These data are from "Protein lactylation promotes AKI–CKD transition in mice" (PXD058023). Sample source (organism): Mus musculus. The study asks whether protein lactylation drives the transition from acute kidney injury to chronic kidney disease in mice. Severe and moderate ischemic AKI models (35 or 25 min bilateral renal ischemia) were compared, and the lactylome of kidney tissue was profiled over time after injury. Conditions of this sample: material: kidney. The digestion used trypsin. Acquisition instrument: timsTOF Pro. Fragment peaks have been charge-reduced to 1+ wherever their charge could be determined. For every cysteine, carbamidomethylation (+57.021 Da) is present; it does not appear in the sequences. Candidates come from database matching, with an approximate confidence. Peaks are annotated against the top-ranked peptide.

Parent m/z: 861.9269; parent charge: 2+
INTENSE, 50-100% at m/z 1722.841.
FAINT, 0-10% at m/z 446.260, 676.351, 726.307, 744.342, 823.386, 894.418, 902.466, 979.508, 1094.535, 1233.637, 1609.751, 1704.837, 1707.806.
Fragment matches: y4 = 446.26 | y6 +TE = 676.35 | y9 +GFV = 979.51 | y10 +D = 1094.54 | y14 = 1609.75 | b6 = 744.34 | p = 1722.84
Proposed peptide: IDADK(hib)DGFVTEGELK (40%); else none of these (60%)